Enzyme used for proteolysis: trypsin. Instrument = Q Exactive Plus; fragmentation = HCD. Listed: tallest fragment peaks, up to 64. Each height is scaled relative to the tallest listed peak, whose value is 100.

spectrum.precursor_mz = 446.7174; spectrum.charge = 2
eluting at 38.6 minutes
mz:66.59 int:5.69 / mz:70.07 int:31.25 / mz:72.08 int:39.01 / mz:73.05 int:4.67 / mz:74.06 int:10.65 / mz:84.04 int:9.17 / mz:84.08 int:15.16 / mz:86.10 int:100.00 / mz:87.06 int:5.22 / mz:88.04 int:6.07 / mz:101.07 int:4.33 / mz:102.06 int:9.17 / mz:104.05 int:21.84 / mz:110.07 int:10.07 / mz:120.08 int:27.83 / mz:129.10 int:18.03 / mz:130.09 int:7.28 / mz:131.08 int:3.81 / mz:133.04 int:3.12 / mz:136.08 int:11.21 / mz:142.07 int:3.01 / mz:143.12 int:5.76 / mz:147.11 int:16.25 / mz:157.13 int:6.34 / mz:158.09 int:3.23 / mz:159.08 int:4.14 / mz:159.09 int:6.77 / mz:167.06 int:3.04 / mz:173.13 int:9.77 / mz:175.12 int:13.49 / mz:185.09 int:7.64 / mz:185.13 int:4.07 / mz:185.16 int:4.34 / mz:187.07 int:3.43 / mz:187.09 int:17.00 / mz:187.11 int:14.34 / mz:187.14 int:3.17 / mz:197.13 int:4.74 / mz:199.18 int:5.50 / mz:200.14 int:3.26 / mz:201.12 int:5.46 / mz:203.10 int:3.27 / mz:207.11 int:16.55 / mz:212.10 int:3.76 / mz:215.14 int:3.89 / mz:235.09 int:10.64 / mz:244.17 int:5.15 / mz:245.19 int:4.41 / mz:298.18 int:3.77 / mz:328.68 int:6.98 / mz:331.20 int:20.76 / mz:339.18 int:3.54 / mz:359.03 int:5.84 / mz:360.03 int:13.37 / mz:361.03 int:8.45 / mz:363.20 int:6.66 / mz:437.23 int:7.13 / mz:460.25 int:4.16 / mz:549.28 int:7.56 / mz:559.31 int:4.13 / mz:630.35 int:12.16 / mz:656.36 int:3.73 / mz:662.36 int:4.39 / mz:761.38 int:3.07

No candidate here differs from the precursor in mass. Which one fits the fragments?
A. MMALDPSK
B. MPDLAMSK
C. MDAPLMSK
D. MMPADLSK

A, sequence MMALDPSK.

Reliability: near certain, 99%
Marked peaks: 147.11 y1; 331.20 y3; 559.31 y5; 630.35 y6; 761.38 y7; 129.10 y1-H2O; 130.09 y1-NH3; 235.09 a2; 70.07 imm P; 84.08 imm K-NH3; 86.10 imm L/I; 88.04 imm D; 104.05 imm M